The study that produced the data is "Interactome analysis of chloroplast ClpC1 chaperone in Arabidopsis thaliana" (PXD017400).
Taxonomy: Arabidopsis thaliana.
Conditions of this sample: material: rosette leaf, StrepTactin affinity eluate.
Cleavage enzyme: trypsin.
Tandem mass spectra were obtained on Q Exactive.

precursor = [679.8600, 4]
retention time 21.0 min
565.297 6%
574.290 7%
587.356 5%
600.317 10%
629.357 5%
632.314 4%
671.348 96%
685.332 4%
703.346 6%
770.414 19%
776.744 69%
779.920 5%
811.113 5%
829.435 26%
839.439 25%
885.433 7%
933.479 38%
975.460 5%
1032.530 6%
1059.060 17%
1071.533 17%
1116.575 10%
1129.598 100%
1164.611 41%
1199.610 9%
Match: SISTPNSETDKISVKPVYVPTSPNR
Assignment confidence: very likely
Alternative assignments: -
Precursor error: +1.1 ppm
Explained intensity: 79%
Bond coverage: 10 of 24
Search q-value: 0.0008
Precursor neutral mass: 2715.411 Da
Residues the ladder does not order: S1-I2, S3-T4, P5-N6, S7-V14, T21-R25
Peak annotations:
y5	574.290
y6	671.348
y7	770.414
y8	933.479
y9	1032.530
y10	1129.598
y10^2	565.297
y11^2	629.357
y19^2	1059.060
y21^2	1164.611
y21^3	776.744
y23^3	839.439